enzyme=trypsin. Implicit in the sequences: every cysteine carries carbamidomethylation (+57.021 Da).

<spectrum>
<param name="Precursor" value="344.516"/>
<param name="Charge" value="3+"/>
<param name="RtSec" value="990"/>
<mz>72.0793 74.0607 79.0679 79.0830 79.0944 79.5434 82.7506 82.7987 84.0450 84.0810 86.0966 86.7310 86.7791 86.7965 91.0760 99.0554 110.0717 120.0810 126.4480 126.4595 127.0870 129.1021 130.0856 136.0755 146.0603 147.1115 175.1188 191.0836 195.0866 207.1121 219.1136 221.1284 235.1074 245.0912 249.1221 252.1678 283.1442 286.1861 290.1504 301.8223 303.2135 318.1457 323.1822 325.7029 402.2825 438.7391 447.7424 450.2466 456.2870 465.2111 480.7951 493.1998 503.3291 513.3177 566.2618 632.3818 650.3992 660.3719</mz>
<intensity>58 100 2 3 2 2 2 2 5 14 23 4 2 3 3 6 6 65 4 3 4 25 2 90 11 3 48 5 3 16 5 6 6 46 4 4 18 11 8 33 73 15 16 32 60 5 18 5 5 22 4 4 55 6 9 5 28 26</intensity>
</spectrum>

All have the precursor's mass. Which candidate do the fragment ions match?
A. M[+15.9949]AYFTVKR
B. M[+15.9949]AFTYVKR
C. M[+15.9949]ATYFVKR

M[+15.9949]AYFTVKR, candidate A. A count of matched b and y ions gives 7 for A, 3 for B and 3 for C.

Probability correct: 99%
Peak identities: 72.0793 imm(V), 74.0607 imm(T), 84.0810 imm(K-17), 120.0810 imm(F), 136.0755 imm(Y), 175.1188 y1, 191.0836 a2, 207.1121 internal AY-28, 221.1284 internal FT-28, 235.1074 internal AY, 249.1221 internal FT, 252.1678 y4^2, 286.1861 y2-17, 303.2135 y2, 318.1457 b3-64, 323.1822 parent-64^3, 325.7029 y5^2, 402.2825 y3, 465.2111 b4-64, 503.3291 y4, 566.2618 b5-64, 632.3818 y5-18, 650.3992 y5